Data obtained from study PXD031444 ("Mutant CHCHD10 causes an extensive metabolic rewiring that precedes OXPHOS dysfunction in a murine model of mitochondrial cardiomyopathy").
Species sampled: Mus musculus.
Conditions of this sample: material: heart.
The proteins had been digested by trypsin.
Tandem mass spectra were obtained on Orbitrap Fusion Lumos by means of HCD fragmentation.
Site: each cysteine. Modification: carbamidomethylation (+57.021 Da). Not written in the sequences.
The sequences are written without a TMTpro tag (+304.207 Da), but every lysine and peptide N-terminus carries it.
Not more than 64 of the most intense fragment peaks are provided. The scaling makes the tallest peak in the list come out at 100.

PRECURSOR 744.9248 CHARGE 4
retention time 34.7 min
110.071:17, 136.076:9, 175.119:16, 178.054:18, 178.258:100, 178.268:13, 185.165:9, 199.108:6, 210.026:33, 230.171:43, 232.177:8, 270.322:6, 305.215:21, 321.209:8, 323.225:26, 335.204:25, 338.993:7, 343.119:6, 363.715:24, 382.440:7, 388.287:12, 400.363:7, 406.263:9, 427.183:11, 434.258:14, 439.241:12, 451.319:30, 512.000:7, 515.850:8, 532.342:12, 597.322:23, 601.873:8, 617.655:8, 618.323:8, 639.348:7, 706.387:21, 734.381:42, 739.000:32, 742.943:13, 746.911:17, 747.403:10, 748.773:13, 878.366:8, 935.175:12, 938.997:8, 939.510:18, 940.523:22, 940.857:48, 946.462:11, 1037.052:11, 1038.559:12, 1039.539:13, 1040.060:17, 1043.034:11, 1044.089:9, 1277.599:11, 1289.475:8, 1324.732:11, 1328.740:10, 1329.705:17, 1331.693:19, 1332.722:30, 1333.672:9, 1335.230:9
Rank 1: EYHPDKNPNAGDKFK
Certainty: near certain, 99%
Chemical formula: C110[13C]28H214N26[15N]8O37
Matched intensity: 23%
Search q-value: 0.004
Species: Mus musculus
Annotation: 110.071 imm(H), 136.076 imm(Y), 305.215 whole tag, 406.263 a1, 434.258 b1, 451.319 y1, 515.850 y3²⁺, 597.322 b2, 601.873 y5²⁺, 706.387 a3, 734.381 b3, 742.943 y8²⁺, 746.911 b7²⁺, 946.462 b5